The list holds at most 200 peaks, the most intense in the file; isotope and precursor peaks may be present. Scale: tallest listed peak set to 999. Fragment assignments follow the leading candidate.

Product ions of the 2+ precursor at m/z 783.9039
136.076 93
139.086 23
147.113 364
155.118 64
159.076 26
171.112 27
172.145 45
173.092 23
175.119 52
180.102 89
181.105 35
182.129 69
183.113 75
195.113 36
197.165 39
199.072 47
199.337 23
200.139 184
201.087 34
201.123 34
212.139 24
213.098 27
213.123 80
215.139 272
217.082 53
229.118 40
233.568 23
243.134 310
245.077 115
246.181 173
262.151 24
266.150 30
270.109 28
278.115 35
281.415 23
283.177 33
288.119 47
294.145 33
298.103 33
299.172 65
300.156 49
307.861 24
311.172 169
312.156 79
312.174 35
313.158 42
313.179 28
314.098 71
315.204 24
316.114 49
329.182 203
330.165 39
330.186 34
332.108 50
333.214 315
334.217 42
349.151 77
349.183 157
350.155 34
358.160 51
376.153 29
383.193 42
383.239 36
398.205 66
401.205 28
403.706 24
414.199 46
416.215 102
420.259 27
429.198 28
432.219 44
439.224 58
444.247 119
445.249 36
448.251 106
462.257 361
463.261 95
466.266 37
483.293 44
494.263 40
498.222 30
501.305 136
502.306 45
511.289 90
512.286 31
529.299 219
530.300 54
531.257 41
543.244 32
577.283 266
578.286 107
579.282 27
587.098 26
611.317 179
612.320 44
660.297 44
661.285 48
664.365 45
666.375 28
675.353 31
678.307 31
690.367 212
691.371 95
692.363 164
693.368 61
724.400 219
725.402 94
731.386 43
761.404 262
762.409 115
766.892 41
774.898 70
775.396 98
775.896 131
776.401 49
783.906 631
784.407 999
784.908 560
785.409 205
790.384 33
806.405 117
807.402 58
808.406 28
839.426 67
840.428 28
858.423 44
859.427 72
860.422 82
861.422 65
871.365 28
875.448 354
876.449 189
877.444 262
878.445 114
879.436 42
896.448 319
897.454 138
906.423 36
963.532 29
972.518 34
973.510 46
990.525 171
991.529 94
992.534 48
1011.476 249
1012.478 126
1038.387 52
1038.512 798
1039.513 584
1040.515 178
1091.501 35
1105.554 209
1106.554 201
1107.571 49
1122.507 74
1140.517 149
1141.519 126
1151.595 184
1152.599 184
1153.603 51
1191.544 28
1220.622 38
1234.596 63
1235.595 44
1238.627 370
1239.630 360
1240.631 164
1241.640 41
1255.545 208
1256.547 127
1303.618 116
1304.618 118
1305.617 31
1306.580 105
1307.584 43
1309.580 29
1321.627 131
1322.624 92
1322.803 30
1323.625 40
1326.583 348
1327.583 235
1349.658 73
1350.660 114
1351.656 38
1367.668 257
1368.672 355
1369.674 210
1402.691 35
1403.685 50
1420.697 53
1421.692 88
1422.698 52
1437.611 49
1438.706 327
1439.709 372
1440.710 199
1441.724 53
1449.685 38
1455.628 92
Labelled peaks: 147.113 = y1 +K, 246.181 = y2 +V, 333.214 = y3 +S, 462.257 = y4 +E, 577.283 = y5 +D, 690.367 = y6 +L, 761.404 = y7 +A, 875.448 = y8 +N, 1038.512 = y9 +Y, 1151.595 = y10 +L, 1238.627 = y11 +S, 1367.668 = y12 +E, 1438.706 = y13 +A, 200.139 = b2 +KA, 329.182 = b3 +E, 416.215 = b4 +S, 529.299 = b5 +L, 692.363 = b6 +Y, 806.405 = b7 +N, 403.706 = b7++, 877.444 = b8 +A, 439.224 = b8++, 990.525 = b9 +L, 1105.554 = b10 +D, 1234.596 = b11 +E, 1321.627 = b12 +S, 1420.697 = b13 +V, 315.204 = y3-H2O, 444.247 = y4-H2O, 858.423 = y8-NH3, 1220.622 = y11-H2O, 1349.658 = y12-H2O, 1421.692 = y13-NH3, 182.129 = b2-H2O, 183.113 = b2-NH3, 311.172 = b3-H2O, 312.156 = b3-NH3, 398.205 = b4-H2O, 511.289 = b5-H2O, 859.427 = b8-H2O, 860.422 = b8-NH3, 972.518 = b9-H2O, 1303.618 = b12-H2O, 1402.691 = b13-H2O, 172.145 = a2, 501.305 = a5, 664.365 = a6, 774.898 = p-H2O++, 775.396 = p-NH3++, 783.906 = p++, 173.092 = int AE-CO, 199.072 = int ES-H2O, 201.087 = int AE, 201.123 = int SL, 217.082 = int ES, 229.118 = int LD, 245.077 = int DE, 270.109 = int AES-H2O, 278.115 = int YN, 288.119 = int AES, 299.172 = int NAL, 300.156 = int ALD, 314.098 = int DES-H2O, 330.165 = int ESL, 332.108 = int DES, 349.151 = int YNA, 358.160 = int LDE, 401.205 = int AESL, 414.199 = int NALD, 136.076 = imm. Y, 312.174 = b3-H2O isotope, 330.186 = b3 isotope, 334.217 = y3 isotope, 350.155 = int YNA isotope, 445.249 = y4-H2O isotope, 463.261 = y4 isotope, 502.306 = a5 isotope, 530.300 = b5 isotope, 578.286 = y5 isotope, 691.371 = y6 isotope, 693.368 = b6 isotope, 762.409 = y7 isotope, 775.896 = p-NH3++ isotope, 776.401 = p-NH3++ 2nd isotope, 784.407 = p++ isotope, 784.908 = p++ 2nd isotope, 785.409 = p++ 3rd isotope, 807.402 = b7 isotope, 808.406 = b7 2nd isotope, 861.422 = b8-NH3 isotope, 876.449 = y8 isotope, 878.445 = b8 isotope, 991.529 = b9 isotope, 992.534 = b9 2nd isotope, 1039.513 = y9 isotope, 1040.515 = y9 2nd isotope, 1106.554 = b10 isotope, 1152.599 = y10 isotope, 1153.603 = y10 2nd isotope, 1235.595 = b11 isotope, 1239.630 = y11 isotope, 1240.631 = y11 2nd isotope, 1241.640 = y11 3rd isotope, 1304.618 = b12-H2O isotope, 1305.617 = b12-H2O 2nd isotope, 1322.624 = b12 isotope, 1323.625 = b12 2nd isotope, 1350.660 = y12-H2O isotope, 1351.656 = y12-H2O 2nd isotope, 1368.672 = y12 isotope, 1369.674 = y12 2nd isotope, 1403.685 = b13-H2O isotope, 1422.698 = y13-NH3 isotope, 1439.709 = y13 isotope, 1440.710 = y13 2nd isotope, 1441.724 = y13 3rd isotope
Proposed peptide: KAESLYNALDESVK, probability 0.99
Mods: none | Calculated monoisotopic mass: 1565.7937 Da | Bond coverage: 13 of 13 | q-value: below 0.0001 | From protein: Hypothetical lipoprotein (Fjoh_4343, A5FBR6) | Species: Flavobacterium johnsoniae | Measured neutral mass: 1565.793 Da | Residues whose order the peaks leave open: none
Likely also present: IEADEDGDLYVSSR/2 at m/z 784.86, with 175.119 = y1, 243.134 = b2, 262.151 = y2, 349.183 = y3, 429.198 = b4, 448.251 = y4, 611.317 = y5, 724.400 = y6, 839.426 = y7, 896.448 = y8, 1011.476 = y9, 1140.517 = y10, 1255.545 = y11, 1326.583 = y12, 1455.628 = y13

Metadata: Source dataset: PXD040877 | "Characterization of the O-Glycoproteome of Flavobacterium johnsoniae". Organism: Flavobacterium johnsoniae UW101. Experimental condition: strain: UW101; extract: SDS-PAGE gel bands, trypsin digest. Proteolysis: trypsin. Note that the instrument was Orbitrap Fusion Lumos.